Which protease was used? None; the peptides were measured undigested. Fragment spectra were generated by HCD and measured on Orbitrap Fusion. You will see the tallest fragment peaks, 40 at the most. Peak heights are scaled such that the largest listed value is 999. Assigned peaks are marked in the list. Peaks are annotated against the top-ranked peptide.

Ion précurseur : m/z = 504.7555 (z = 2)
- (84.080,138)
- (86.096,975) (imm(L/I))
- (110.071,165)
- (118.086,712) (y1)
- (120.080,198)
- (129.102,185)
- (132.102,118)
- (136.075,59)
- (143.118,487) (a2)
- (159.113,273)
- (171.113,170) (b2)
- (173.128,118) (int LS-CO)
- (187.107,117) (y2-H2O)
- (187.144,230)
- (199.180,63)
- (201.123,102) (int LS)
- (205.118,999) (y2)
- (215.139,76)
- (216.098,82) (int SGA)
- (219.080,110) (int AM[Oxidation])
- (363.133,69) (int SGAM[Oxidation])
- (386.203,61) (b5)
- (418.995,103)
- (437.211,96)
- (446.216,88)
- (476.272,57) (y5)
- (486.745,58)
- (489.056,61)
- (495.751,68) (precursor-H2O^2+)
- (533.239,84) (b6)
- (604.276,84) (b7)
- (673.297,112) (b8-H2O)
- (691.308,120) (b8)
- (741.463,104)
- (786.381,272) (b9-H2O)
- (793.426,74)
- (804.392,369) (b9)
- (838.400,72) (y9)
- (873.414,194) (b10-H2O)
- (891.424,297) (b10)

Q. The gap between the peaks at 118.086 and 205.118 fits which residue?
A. The two peaks differ by 87.032; this matches serine (S), residue mass 87.032.

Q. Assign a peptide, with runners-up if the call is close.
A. GLSGAM[Oxidation]ASISV 99%

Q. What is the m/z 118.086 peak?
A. m/z: 118.086 | Ion: y1 | Description: the last residue (V), charge 1+

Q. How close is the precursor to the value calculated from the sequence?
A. The calculated m/z equals 504.7551; accordingly, the error equals +0.7 ppm.

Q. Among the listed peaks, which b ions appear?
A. b2, b5, b6, b7, b8, b9 and b10.